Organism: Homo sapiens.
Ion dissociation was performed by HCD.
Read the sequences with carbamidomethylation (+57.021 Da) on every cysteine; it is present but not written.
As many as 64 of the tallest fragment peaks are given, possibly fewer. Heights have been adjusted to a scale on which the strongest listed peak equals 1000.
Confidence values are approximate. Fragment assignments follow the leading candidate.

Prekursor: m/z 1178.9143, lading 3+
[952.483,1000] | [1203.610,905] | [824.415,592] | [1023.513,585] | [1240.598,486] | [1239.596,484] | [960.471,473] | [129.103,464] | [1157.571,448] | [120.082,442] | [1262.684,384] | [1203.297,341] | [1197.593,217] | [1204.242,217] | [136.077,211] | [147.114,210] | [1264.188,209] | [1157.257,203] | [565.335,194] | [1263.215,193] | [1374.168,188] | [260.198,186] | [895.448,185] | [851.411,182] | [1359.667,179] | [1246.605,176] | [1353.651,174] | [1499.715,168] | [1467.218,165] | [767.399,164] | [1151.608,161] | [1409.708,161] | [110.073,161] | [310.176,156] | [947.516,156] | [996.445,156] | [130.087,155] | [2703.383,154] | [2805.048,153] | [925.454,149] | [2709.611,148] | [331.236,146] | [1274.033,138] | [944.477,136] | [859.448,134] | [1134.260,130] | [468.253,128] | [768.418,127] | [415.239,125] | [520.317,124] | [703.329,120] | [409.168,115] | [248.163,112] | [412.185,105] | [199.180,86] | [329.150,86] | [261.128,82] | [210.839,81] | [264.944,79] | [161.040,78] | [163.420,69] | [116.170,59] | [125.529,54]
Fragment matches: y10 = 952.483 | y8 = 824.415 | y11 = 1023.513 | y13 13C = 1240.598 | y13 = 1239.596 | y1-18 = 129.103 | imm(F) = 120.082 | imm(Y) = 136.077 | y1 = 147.114 | y5 = 565.335 | y2 = 260.198 | y9 = 895.448 | y7 = 767.399 | y1-17 = 130.087 | y3 = 331.236 | b6-18 = 703.329 | int EAGA = 329.150
Putative peptide: EQKATYLPQ[Deamidated]LTTEKVGSFCLSEAGAGSDSFALK
Probability correct: 40%
Other possibilities: EQ[Deamidated]KATYLPQLTTEKVGSFCLSEAGAGSDSFALK [35%]; EQKATYLPQLTTEKVGSFCLSEAGAGSDSFALK picked at isotope +1 [15%]
Source protein: Short/branched chain specific acyl-CoA dehydrogenase, mitochondrial (ACADSB, P45954) | Organism: Homo sapiens | Neutral mass: 3533.721 Da